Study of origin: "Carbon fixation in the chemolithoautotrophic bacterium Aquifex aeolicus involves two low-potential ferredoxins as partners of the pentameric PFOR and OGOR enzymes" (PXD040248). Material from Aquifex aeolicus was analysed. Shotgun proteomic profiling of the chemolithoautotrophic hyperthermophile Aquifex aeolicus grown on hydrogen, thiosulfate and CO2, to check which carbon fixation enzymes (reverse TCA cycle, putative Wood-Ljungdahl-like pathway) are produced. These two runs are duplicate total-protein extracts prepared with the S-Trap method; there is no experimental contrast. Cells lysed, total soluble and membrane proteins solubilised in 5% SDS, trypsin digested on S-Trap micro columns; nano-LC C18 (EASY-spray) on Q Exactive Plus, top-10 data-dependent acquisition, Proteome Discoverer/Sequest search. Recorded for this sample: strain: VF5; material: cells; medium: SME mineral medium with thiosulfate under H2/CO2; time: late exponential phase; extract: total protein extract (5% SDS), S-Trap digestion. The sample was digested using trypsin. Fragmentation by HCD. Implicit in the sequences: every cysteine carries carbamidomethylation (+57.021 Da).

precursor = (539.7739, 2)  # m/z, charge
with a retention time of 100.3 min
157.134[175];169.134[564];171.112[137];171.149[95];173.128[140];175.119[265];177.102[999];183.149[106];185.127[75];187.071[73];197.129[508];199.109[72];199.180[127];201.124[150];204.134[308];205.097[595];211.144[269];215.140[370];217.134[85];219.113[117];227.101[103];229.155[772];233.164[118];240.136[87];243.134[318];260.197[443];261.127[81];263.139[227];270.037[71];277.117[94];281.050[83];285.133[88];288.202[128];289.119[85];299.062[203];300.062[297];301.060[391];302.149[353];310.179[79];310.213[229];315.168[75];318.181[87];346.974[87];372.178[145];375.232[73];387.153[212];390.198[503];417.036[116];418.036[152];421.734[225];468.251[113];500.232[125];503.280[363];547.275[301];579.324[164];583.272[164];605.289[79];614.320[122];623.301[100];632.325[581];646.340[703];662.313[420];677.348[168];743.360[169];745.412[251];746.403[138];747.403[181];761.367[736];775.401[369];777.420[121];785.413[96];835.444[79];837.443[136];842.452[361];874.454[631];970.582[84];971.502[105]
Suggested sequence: GFLEEIGEGK 99%
Modified residues: none
Theoretical neutral mass: 1077.5342 Da
Matched intensity: 29%
Bonds covered: 6 of 9
Protein: Acetoin utilization protein AcuC (acuC1, O67135)
Order not fixed by the main ion series: G1-F2, G7-E8, G9-K10
Fragment annotation: a2 at 177.102 | y7 at 761.367 | y8 at 874.454 | b2 at 205.097 | y6 at 632.325 | y4 at 390.198 | y5 at 503.280 | y2 at 204.134 | y7-H2O at 743.360 | y7-H2O^2 at 372.178 | y6-H2O at 614.320 | b3 at 318.181 | y3-H2O at 315.168
Another precursor seems to contribute: KFEEAGIPVVGDDIK, charge 3, m/z 539.62; its peaks: y2 at 260.197 | y5 at 547.275 | b5 at 605.289 | y6 at 646.340 | b6 at 662.313 | y7 at 745.412 | b7 at 775.401